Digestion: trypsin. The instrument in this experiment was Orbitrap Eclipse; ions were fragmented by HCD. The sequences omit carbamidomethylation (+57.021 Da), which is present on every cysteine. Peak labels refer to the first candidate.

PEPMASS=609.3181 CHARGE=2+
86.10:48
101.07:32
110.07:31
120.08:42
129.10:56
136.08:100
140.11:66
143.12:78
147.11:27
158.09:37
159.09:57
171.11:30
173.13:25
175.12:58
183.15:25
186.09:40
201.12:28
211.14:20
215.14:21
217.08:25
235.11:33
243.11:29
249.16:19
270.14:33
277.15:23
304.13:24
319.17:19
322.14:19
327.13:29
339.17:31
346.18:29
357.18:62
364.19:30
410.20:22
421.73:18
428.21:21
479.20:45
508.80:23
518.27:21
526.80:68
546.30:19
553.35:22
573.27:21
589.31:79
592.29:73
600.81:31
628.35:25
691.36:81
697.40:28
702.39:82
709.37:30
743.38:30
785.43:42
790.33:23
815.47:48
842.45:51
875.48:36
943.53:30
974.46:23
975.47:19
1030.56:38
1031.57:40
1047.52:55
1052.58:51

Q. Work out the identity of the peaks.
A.
175.12  y1 +R
319.17  y3 +GS
479.20  y4 +C
592.29  y5 +I
691.36  y6 +V
346.18  y6(2+)
875.48  y7 +K(+56.03)
1047.52  y9 +DG
171.11  b2 +GL
158.09  y1-NH3
143.12  a2
357.18  internal DGK(+56.03)
86.10  imm L/I

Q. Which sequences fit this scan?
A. GLDGK(+56.03)VICGSR (confidence 90%)

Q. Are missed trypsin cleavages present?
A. No missed sites.